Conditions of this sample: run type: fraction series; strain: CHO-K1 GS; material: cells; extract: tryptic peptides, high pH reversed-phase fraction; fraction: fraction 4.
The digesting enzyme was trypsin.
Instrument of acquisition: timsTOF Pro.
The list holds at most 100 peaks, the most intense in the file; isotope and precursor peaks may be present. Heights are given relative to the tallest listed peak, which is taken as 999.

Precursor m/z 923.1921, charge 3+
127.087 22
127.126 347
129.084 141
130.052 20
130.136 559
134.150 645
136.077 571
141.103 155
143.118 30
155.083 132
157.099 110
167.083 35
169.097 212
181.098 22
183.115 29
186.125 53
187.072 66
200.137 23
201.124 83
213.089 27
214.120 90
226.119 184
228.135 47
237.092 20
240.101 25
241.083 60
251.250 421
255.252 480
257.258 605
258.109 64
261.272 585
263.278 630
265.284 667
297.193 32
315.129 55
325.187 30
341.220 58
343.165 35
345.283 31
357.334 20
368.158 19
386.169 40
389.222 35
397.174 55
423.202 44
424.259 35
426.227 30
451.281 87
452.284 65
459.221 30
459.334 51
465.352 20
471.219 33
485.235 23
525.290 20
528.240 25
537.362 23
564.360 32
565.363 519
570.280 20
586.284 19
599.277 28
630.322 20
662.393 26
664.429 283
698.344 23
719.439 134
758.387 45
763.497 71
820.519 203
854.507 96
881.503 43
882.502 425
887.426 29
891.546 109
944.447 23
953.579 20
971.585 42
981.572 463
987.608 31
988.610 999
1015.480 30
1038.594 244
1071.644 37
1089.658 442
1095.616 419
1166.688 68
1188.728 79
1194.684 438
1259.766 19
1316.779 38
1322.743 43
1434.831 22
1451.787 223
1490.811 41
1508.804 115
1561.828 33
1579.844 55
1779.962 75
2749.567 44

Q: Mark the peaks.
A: y3 at 664.429; y4 at 763.497; y5 at 820.519; y7 at 988.610; y8 at 1089.658; y9 at 1188.728; y10 at 1259.766; y11 at 1316.779; b2 at 565.363; b4 at 719.439; b5 at 882.502; b6 at 981.572; b7 at 1038.594; b8 at 1095.616; b9 at 1194.684; b10 at 1322.743; b11 at 1451.787; b12 at 1508.804; b13 at 1579.844; b15 at 1779.962; y7-NH3 at 971.585; y8-H2O at 1071.644; b12-H2O at 1490.811; b13-H2O at 1561.828; a5 at 854.507; a6 at 953.579; a9 at 1166.688; int PG-CO at 127.087; int PA-CO at 141.103; int PG at 155.083; int PA at 169.097; int VN-CO at 186.125; int EG at 187.072; int VQ-CO at 200.137; int VT at 201.124; int VN at 214.120; int PAG at 226.119; int VQ at 228.135; int QE at 258.109; int QEG at 315.129; int PAGV at 325.187; int QEGA at 386.169; imm. Y at 136.077; reporter ion at 127.126; reporter ion at 130.136; reporter ion at 134.150

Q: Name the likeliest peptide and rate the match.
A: [TMTpro]-FLPGYVGGVQEGAVTPAGVVNK[TMTpro] [99%]